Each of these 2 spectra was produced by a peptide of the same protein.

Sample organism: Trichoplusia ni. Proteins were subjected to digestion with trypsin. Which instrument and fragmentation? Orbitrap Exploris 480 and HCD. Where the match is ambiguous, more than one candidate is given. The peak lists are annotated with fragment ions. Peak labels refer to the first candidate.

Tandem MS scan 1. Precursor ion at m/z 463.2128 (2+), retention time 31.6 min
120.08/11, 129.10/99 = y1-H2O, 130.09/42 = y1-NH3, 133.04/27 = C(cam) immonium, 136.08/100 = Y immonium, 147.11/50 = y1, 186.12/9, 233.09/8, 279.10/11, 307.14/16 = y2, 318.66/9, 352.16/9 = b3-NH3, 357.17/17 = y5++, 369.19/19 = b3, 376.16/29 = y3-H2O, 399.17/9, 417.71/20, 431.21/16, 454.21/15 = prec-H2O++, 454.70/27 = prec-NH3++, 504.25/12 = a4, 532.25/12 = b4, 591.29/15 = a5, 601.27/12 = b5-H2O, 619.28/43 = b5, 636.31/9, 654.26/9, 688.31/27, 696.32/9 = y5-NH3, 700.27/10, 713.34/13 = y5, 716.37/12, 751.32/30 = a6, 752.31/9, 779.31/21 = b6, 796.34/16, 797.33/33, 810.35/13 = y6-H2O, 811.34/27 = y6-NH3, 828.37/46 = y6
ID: PDRYSC[Carbamidomethyl]K - near certain

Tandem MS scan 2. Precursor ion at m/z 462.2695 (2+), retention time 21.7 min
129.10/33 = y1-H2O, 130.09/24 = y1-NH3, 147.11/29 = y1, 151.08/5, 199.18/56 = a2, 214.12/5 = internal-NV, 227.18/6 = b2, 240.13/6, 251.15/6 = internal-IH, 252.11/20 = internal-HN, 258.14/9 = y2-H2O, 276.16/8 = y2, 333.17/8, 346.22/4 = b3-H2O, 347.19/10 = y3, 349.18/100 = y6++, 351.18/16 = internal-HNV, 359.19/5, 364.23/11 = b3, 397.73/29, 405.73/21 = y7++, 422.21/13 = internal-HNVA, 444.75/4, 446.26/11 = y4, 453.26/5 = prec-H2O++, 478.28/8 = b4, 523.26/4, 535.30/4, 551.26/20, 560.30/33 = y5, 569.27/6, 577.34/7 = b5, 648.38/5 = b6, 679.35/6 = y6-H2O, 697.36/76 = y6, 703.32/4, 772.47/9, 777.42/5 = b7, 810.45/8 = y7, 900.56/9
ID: LIHNVAEK - near certain

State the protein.
Transcriptional repressor CTCFL-like (LOC113503682, A0A7E5WLA4).

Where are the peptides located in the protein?
LIHNVAEK (344-351), PDRYSCK (393-399).

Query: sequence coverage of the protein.
covered=15; length=687 residues; coverage=2%